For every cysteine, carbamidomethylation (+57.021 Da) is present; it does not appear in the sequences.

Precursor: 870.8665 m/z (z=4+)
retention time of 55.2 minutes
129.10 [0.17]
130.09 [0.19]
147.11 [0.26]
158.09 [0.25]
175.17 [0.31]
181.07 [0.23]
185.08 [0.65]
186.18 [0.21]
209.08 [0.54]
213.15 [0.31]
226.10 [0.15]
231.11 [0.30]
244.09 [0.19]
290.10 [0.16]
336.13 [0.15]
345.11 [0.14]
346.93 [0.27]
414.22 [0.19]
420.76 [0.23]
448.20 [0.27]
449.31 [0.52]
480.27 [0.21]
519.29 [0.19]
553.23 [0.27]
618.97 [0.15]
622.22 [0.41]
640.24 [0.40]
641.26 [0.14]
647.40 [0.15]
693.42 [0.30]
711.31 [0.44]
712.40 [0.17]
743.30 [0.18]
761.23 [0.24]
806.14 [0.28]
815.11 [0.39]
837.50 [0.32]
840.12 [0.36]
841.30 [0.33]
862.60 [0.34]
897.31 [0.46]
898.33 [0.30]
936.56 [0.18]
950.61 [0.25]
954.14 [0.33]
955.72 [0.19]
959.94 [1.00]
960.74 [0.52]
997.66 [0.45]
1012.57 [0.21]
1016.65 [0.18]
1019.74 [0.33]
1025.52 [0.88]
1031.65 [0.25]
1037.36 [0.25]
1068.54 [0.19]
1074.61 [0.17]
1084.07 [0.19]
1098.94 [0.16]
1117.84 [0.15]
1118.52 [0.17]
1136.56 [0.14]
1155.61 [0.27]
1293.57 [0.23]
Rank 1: HAGGDDSAEGASVIDFAQHDSQHEGGDGELTENAG
Conf.: 0.90
Modifications: none | Share of listed intensity explained: 35% | Backbone bonds with an ion: 9 of 34 | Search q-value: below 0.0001 | Organism: Mycolicibacterium smegmatis | Precursor neutral mass: 3479.437 Da
Identified fragments: 959.94 -> b29^3, 209.08 -> b2, 449.31 -> b10^2, 897.31 -> b10, 997.66 -> b30^3, 711.31 -> b8, 622.22 -> b7-18, 640.24 -> b7, 898.33 -> b10 iso1, 553.23 -> b6, 147.11 -> y2, 1037.36 -> b12-18, 181.07 -> a2, 420.76 -> b9^2, 244.09 -> y3-17, 712.40 -> b8 iso1, 129.10 -> y2-18, 641.26 -> b7 iso1

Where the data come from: Taxon: Mycolicibacterium smegmatis. Recorded for this sample: material: whole cells; medium: Middlebrook 7H9; time: mid-exponential phase (OD600 0.8); genotype: nagA deletion mutant. Digested with trypsin. The experiment used Orbitrap Fusion as its mass spectrometer. Low-resolution MS/MS; allow 0.5 m/z on fragment masses.